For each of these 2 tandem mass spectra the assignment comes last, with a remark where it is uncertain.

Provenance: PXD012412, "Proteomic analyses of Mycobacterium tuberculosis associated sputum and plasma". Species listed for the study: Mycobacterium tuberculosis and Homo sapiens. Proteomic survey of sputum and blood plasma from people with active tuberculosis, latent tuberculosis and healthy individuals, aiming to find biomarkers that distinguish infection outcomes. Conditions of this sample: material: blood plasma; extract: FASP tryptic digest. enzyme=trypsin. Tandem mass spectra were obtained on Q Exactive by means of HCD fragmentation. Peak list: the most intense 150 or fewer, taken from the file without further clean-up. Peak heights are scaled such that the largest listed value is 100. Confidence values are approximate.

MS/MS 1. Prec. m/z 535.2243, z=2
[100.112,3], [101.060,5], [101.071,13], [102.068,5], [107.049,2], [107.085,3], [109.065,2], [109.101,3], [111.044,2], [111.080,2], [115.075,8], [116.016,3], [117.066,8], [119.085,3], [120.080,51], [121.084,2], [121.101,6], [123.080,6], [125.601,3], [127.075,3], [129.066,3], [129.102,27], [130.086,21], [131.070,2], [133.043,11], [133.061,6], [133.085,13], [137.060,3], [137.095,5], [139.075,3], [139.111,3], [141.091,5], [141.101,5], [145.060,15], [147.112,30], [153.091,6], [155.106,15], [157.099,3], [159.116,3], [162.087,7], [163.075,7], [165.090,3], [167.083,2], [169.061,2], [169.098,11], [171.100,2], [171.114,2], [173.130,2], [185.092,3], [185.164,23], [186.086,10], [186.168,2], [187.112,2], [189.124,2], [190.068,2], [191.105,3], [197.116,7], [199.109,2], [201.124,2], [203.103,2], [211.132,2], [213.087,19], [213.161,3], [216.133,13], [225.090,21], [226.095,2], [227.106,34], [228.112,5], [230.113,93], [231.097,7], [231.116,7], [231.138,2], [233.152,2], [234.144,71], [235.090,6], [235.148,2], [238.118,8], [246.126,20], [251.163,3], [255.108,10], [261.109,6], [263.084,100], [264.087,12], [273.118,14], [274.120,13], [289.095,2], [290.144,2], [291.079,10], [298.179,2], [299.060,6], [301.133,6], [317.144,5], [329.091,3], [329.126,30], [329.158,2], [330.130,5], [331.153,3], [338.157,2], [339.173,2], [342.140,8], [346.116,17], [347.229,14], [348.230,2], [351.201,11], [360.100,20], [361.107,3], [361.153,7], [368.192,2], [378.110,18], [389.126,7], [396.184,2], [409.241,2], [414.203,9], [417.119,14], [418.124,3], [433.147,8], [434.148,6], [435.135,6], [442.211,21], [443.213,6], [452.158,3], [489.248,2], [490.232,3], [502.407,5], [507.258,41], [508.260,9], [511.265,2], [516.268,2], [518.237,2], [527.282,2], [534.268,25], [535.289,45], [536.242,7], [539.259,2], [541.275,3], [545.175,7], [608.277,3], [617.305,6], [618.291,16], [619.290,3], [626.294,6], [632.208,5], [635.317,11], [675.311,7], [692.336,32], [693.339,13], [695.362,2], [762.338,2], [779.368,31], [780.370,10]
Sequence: C(pyrocam)FSGQC(cam)ISK [75%]; else other [25%]
Observed mass: 1068.434 Da
Fragment ions: 147.112 [y1] | 234.144 [y2] | 347.229 [y3] | 507.258 [y4] | 635.317 [y5] | 692.336 [y6] | 779.368 [y7] | 291.079 [b2] | 378.110 [b3] | 435.135 [b4] | 129.102 [y1-H2O] | 130.086 [y1-NH3] | 216.133 [y2-H2O] | 489.248 [y4-H2O] | 490.232 [y4-NH3] | 617.305 [y5-H2O] | 618.291 [y5-NH3] | 675.311 [y6-NH3] | 338.157 [y6-NH3^2] | 762.338 [y7-NH3] | 360.100 [b3-H2O] | 417.119 [b4-H2O] | 545.175 [b5-H2O] | 116.016 [a1] | 263.084 [a2] | 117.066 [int. SG-CO] | 145.060 [int. SG] | 173.130 [int. IS-CO] | 186.086 [int. GQ] | 201.124 [int. IS] | 246.126 [int. C(cam)I-CO] | 255.108 [int. SGQ-H2O] | 273.118 [int. SGQ] | 274.120 [int. C(cam)I] | 289.095 [int. QC(cam)] | 346.116 [int. GQC(cam)] | 361.153 [int. C(cam)IS] | 433.147 [int. SGQC(cam)] | 101.071 [imm. Q] | 120.080 [imm. F] | 133.043 [imm. C(cam)] | 121.084 [imm. F isotope] | 235.148 [y2 isotope] | 264.087 [a2 isotope] | 348.230 [y3 isotope] | 418.124 [b4-H2O isotope] | 508.260 [y4 isotope] | 619.290 [y5-NH3 isotope] | 693.339 [y6 isotope] | 780.370 [y7 isotope]

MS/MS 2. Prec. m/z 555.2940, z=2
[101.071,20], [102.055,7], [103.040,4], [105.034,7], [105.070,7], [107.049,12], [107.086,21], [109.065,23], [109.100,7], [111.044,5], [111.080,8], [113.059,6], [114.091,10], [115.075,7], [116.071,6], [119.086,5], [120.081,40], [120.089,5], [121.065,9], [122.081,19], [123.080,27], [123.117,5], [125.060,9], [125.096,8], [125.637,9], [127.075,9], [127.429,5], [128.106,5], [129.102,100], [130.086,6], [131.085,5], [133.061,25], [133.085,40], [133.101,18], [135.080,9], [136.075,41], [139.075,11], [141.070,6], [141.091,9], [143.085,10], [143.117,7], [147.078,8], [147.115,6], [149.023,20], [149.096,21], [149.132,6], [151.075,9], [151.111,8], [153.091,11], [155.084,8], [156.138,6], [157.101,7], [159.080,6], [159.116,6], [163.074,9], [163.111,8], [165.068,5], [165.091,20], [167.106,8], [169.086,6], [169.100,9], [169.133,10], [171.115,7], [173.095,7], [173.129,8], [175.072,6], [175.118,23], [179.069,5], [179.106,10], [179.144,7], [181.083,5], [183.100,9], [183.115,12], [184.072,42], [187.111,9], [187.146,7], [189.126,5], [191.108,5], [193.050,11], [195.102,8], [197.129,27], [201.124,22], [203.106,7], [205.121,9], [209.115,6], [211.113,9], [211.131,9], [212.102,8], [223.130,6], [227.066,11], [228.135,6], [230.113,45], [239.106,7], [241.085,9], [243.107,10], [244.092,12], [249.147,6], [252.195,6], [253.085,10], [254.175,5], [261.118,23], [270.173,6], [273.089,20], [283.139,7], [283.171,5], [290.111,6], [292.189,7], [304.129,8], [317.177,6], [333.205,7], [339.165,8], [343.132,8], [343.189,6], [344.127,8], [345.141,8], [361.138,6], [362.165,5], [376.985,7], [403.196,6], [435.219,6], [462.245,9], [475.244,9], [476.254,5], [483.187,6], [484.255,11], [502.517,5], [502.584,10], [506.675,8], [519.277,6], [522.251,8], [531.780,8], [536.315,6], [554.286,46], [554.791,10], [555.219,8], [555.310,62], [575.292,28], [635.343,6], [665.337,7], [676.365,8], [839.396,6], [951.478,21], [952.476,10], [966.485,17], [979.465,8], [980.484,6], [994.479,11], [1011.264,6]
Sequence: LSSSFIITQN [75%]; else other [25%]
Observed mass: 1108.573 Da
Fragment ions: 133.061 [y1] | 261.118 [y2] | 362.165 [y3] | 475.244 [y4] | 201.124 [b2] | 522.251 [b5] | 635.343 [b6] | 243.107 [y2-H2O] | 244.092 [y2-NH3] | 345.141 [y3-NH3] | 979.465 [y9-NH3] | 183.115 [b2-H2O] | 173.129 [a2] | 101.071 [imm. Q] | 120.081 [imm. F]